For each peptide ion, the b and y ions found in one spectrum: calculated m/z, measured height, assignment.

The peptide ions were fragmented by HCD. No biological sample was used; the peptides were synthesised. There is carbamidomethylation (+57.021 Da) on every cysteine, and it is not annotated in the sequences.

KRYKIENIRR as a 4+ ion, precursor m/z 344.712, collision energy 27
175.119: 32 = y1
222.656: 3 = y3^2
267.496: 7 = y6^3
279.677: 14 = y4^2
331.220: 7 = y2
344.198: 92 = y5^2
364.549: 6 = y8^3
400.741: 100 = y6^2
401.244: 49 = b9^3
416.583: 75 = y9^3
448.267: 36 = b3
464.788: 14 = y7^2
546.320: 15 = y8^2
558.347: 2 = y4
576.362: 3 = b4
687.390: 3 = y5

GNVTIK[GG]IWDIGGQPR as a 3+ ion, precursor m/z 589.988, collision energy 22
172.072: 33 = b2
175.119: 1 = y1
271.140: 17 = b3
272.172: 10 = y2
314.182: 14 = y6^2
371.696: 3 = y7^2
372.188: 10 = b4
400.230: 2 = y3
420.751: 1 = b7^2
457.252: 21 = y4
464.735: 13 = y8^2
485.272: 9 = b5
513.790: 5 = b8^2
514.273: 100 = y5
521.277: 5 = y9^2
571.304: 16 = b9^2
627.357: 31 = y6
627.846: 4 = b10^2
642.346: 45 = y10^2
656.356: 2 = b11^2
698.888: 33 = y11^2
727.410: 11 = b6
742.384: 38 = y7
748.896: 2 = b13^2
749.412: 72 = y12^2
798.946: 21 = y13^2
840.494: 17 = b7
928.464: 17 = y8
1026.573: 3 = b8
1041.548: 8 = y9
1141.600: 16 = b9

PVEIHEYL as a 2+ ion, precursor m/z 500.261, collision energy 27
132.102: 16 = y1
197.128: 33 = b2
288.661: 24 = b5^2
295.165: 37 = y2
326.171: 19 = b3
353.182: 100 = b6^2
424.208: 3 = y3
434.714: 55 = b7^2
439.255: 10 = b4
561.267: 23 = y4
576.314: 24 = b5
674.351: 13 = y5
705.357: 55 = b6
803.393: 59 = y6
868.420: 10 = b7
902.462: 40 = y7

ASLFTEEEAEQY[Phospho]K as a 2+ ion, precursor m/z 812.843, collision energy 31
147.113: 26 = y1
159.076: 6 = b2
272.160: 20 = b3
390.142: 34 = y2
419.229: 4 = b4
518.201: 22 = y3
647.244: 9 = y4
718.281: 31 = y5
847.323: 28 = y6
976.366: 25 = y7
1105.409: 28 = y8
1206.456: 100 = y9
1353.525: 37 = y10

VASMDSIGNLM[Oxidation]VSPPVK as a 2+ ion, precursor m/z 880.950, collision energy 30
147.113: 6 = y1
171.113: 13 = b2
258.145: 19 = b3
343.234: 12 = y3
440.287: 100 = y4
504.212: 2 = b5
527.319: 28 = y5
591.244: 2 = b6
626.387: 8 = y6
773.423: 12 = y7
886.507: 5 = y8
988.477: 2 = b10
1000.550: 7 = y9
1057.571: 48 = y10
1170.655: 11 = y11
1257.687: 11 = y12
1372.714: 10 = y13

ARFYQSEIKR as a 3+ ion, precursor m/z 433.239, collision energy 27
175.119: 23 = y1
208.653: 26 = y3^2
228.146: 10 = b2
269.642: 1 = b4^2
273.174: 3 = y4^2
303.214: 37 = y2
316.690: 20 = y5^2
333.672: 13 = b5^2
375.214: 23 = b3
377.188: 6 = b6^2
380.719: 2 = y6^2
416.298: 72 = y3
462.251: 2 = y7^2
535.785: 6 = y8^2
538.277: 77 = b4
545.341: 46 = y4
613.836: 1 = y9^2
632.373: 100 = y5
666.336: 33 = b5
753.368: 16 = b6
760.431: 6 = y6
882.410: 18 = b7
995.495: 2 = b8

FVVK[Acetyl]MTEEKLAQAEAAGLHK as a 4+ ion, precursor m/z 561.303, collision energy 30
147.113: 12 = y1
247.144: 74 = b2
258.663: 2 = b4^2
263.161: 6 = y5^2
284.172: 19 = y2
298.679: 12 = y6^2
346.213: 7 = b3
363.201: 2 = y7^2
374.707: 1 = b6^2
397.256: 2 = y3
398.719: 5 = y8^2
454.277: 28 = y4
462.749: 2 = y9^2
482.927: 4 = b12^3
498.267: 5 = y10^2
516.318: 17 = b4
525.314: 40 = y5
532.618: 2 = y15^3
554.809: 4 = y11^2
567.797: 4 = b9^2
576.298: 6 = y16^3
596.352: 66 = y6
618.857: 6 = y12^2
624.339: 9 = b10^2
633.000: 50 = y17^3
647.359: 8 = b5
659.857: 13 = b11^2
666.023: 73 = y18^3
683.378: 11 = y13^2
699.045: 4 = y19^3
699.366: 11 = b19^3
723.887: 7 = b12^2
725.394: 31 = y7
747.899: 13 = y14^2
748.406: 14 = b6
759.405: 8 = b13^2
796.431: 32 = y8
798.423: 59 = y15^2
863.943: 100 = y16^2
877.449: 5 = b7
924.490: 11 = y9
948.996: 21 = y17^2
995.527: 14 = y10
1108.611: 7 = y11
1134.586: 2 = b9
1318.708: 2 = b11

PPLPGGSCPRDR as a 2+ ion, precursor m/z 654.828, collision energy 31
175.119: 100 = y1
195.113: 14 = b2
290.146: 5 = y2
308.197: 41 = b3
405.250: 4 = b4
501.233: 51 = y9^2
510.258: 3 = b10^2
557.775: 23 = y10^2
567.772: 30 = b11^2
606.301: 78 = y11^2
766.355: 4 = b8
1001.458: 35 = y9
1019.509: 4 = b10
1114.542: 6 = y10
1134.536: 71 = b11
1211.595: 7 = y11

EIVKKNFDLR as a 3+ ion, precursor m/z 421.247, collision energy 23
175.119: 2 = y1
243.134: 9 = b2
275.653: 2 = y4^2
288.203: 48 = y2
396.722: 11 = y6^2
403.230: 18 = y3
460.769: 36 = y7^2
487.769: 9 = b8^2
510.303: 100 = y8^2
550.298: 11 = y4
566.846: 9 = y9^2
664.341: 7 = y5
792.436: 7 = y6

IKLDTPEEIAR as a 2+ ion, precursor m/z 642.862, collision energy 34
175.119: 12 = y1
242.186: 20 = b2
246.156: 4 = y2
355.270: 11 = b3
359.240: 8 = y3
470.297: 2 = b4
488.283: 8 = y4
586.320: 24 = y10^2
617.325: 4 = y5
714.378: 50 = y6
815.426: 62 = y7
930.453: 56 = y8
1043.537: 100 = y9
1171.632: 1 = y10

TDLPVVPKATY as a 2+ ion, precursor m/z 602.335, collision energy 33
182.081: 7 = y1
217.082: 2 = b2
283.129: 4 = y2
330.166: 6 = b3
354.166: 1 = y3
427.219: 2 = b4
437.755: 31 = y8^2
482.261: 5 = y4
526.287: 3 = b5
579.314: 100 = y5
625.356: 3 = b6
678.382: 31 = y6
777.451: 8 = y7
874.503: 26 = y8